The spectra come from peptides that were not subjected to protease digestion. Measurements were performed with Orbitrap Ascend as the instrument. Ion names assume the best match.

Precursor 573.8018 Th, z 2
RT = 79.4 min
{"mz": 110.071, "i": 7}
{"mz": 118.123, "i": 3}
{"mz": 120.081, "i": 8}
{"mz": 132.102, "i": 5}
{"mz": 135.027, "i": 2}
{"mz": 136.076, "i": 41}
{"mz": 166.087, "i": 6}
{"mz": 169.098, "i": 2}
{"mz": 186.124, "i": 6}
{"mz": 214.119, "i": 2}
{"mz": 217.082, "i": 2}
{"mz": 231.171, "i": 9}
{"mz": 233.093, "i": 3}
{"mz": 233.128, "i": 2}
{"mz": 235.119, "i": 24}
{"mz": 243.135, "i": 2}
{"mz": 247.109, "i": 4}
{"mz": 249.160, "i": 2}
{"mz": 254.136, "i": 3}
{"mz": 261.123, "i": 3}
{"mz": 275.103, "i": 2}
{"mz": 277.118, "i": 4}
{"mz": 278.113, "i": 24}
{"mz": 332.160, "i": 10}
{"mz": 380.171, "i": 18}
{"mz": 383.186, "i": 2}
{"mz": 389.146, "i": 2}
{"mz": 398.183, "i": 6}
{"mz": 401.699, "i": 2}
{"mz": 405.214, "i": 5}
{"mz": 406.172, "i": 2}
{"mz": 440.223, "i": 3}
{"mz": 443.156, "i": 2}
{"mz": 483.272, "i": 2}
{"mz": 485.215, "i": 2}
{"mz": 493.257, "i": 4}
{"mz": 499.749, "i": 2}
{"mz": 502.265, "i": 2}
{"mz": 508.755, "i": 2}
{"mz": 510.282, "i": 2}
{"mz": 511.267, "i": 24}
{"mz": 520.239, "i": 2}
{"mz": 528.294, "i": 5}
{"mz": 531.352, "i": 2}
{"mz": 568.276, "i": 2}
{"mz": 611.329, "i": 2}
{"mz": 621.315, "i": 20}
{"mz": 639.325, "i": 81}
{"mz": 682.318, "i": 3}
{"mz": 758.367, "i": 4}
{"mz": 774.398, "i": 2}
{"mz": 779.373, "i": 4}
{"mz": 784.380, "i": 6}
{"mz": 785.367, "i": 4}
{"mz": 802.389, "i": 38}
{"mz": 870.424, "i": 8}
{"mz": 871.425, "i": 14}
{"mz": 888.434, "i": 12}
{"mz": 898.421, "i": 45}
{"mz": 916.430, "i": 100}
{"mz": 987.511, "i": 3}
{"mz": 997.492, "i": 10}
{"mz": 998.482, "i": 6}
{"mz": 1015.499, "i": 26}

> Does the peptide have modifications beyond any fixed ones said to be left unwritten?
None.

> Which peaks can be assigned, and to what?
916.430 is b7, 639.325 is b5, 898.421 is b7-H2O, 136.076 is immonium Y, 802.389 is b6, 1015.499 is b8, 278.113 is int YN, 511.267 is b4, 235.119 is b2, 621.315 is b5-H2O, 380.171 is b3-H2O, 888.434 is a7, 997.492 is b8-H2O, 231.171 is y2, 110.071 is immonium H, 398.183 is b3, 186.124 is int NV-CO, 998.482 is b8-NH3, 784.380 is b6-H2O, 132.102 is y1, 405.214 is int YIQ, 785.367 is b6-NH3, 493.257 is b4-H2O, 779.373 is int PYIQYN, 987.511 is a8, 261.123 is int PY, 483.272 is a4, 406.172 is int QYN, 774.398 is a6, 568.276 is int YIQY, 233.128 is int PY-CO, 401.699 is b6++, 214.119 is int NV, 502.265 is int PYIQ, 611.329 is a5

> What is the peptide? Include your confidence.
HPYIQYNVL
Confidence in the match: very strong

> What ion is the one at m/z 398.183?
The ion observed at m/z 398.183 is b3. It represents the first 3 residues (HPY), charge 1+.

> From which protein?
Symplekin (SYMPK, Q92797), residues 220 to 228.

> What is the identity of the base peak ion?
m/z 916.430, ion b7, the first 7 residues (HPYIQYN), charge 1+.

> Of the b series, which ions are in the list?
b2, b3, b4, b5, b6, b7 and b8.